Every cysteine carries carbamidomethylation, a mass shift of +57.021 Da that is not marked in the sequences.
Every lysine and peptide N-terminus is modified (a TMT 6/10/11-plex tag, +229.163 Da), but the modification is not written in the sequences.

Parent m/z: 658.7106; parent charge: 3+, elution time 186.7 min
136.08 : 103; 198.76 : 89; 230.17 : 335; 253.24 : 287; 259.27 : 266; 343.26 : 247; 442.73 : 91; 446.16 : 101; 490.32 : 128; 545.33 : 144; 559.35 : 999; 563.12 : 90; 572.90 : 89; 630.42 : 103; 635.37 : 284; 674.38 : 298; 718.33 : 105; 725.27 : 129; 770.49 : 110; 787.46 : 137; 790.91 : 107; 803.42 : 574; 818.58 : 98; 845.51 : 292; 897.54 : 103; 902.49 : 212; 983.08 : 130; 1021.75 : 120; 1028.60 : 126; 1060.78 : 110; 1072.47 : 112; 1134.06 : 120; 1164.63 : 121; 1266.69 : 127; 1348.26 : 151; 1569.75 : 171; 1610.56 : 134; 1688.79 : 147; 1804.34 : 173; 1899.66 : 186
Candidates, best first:
- MALEEVINPIMQK: 99%
Modified residues: only the fixed ones
Calculated mass: 1973.1095 Da
Explained intensity: 29%
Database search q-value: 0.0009
Source protein: Ankyrin repeat domain-containing protein 45 (MGAL_10B010104, A0A8B6HE85)
Organism: Mytilus galloprovincialis
Observed mass: 1973.110 Da
Order taken from the database: M1-L3, I7-N8, P9-I10, M11-K13
Assigned peaks:
230.17 → cleaved tag
545.33 → b3
635.37 → y3
674.38 → b4
803.42 → b5
845.51 → y5
902.49 → b6

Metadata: Organism of origin: Mytilus galloprovincialis. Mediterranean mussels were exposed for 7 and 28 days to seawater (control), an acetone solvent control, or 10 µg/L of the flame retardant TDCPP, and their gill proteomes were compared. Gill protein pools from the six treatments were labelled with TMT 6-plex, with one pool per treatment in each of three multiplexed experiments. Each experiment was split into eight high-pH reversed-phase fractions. Recorded for this sample: run type: fraction series; material: gills; mixed conditions: control, solvent control (acetone) and TDCPP 10 µg/L at 7 and 28 days; extract: high pH reversed-phase peptide fraction; fraction: fraction 6. The enzyme used for digestion was trypsin. Acquisition was done on LTQ Orbitrap Elite.